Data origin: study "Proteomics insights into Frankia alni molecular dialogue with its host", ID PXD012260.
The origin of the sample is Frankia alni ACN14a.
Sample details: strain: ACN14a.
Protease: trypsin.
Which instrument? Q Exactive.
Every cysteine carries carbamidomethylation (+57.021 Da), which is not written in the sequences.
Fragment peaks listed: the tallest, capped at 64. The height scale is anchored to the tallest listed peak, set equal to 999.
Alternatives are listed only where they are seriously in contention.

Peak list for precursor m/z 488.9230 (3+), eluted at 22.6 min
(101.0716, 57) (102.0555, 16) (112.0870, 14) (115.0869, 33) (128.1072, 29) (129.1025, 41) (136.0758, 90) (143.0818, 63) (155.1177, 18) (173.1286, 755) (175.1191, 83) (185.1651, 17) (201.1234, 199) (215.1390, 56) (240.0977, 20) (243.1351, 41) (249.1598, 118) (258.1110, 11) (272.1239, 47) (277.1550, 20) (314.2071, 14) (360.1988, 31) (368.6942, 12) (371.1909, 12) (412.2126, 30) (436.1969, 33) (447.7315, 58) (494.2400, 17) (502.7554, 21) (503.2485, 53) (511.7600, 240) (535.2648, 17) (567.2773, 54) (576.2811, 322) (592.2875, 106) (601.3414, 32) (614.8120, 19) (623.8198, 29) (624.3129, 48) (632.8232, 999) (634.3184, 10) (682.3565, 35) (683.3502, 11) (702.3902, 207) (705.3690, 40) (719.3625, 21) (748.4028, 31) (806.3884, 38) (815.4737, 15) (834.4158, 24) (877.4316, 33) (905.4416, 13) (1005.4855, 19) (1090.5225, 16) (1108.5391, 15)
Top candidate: TVLEQASGYRGQR
Conf.: very high
Mods: none | Molecular formula: C61H101N21O21 | Theoretical neutral mass: 1463.7481 Da | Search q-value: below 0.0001 | Protein: Large ribosomal subunit protein bL20 (rplT, Q0RFA0) | Position in protein: 16-28 | Species: Frankia alni | Neutral mass: 1463.747 Da
Assigned peaks:
(101.0716, 57) [Q immonium] (102.0555, 16) [E immonium] (112.0870, 14) [R-NH3 immonium] (115.0869, 33) [unknown] (128.1072, 29) [unknown] (129.1025, 41) [unknown] (136.0758, 90) [Y immonium] (143.0818, 63) [unknown] (155.1177, 18) [unknown] (173.1286, 755) [a(2)] (175.1191, 83) [y(1)] (185.1651, 17) [unknown] (201.1234, 199) [b(2)] (215.1390, 56) [int(LE-CO)] (240.0977, 20) [int(EQ-H2O)] (243.1351, 41) [int(LE)] (249.1598, 118) [unknown] (258.1110, 11) [int(EQ)] (272.1239, 47) [unknown] (277.1550, 20) [unknown] (314.2071, 14) [b(3)] (360.1988, 31) [y(3)] (368.6942, 12) [y(6)++] (371.1909, 12) [int(LEQ)] (412.2126, 30) [y(7)++] (436.1969, 33) [unknown] (447.7315, 58) [y(8)++] (494.2400, 17) [unknown] (502.7554, 21) [y(9)-H2O++] (503.2485, 53) [y(9)-NH3++] (511.7600, 240) [y(9)++] (535.2648, 17) [unknown] (567.2773, 54) [y(10)-H2O++] (576.2811, 322) [y(10)++] (592.2875, 106) [unknown] (601.3414, 32) [unknown] (614.8120, 19) [unknown] (623.8198, 29) [y(11)-H2O++] (624.3129, 48) [y(11)-NH3++] (632.8232, 999) [y(11)++] (634.3184, 10) [unknown] (682.3565, 35) [y(12)++] (683.3502, 11) [unknown] (702.3902, 207) [unknown] (705.3690, 40) [unknown] (719.3625, 21) [y(6)-NH3] (748.4028, 31) [unknown] (806.3884, 38) [y(7)-NH3] (815.4737, 15) [unknown] (834.4158, 24) [unknown] (877.4316, 33) [y(8)-NH3] (905.4416, 13) [unknown] (1005.4855, 19) [y(9)-NH3] (1090.5225, 16) [unknown] (1108.5391, 15) [unknown]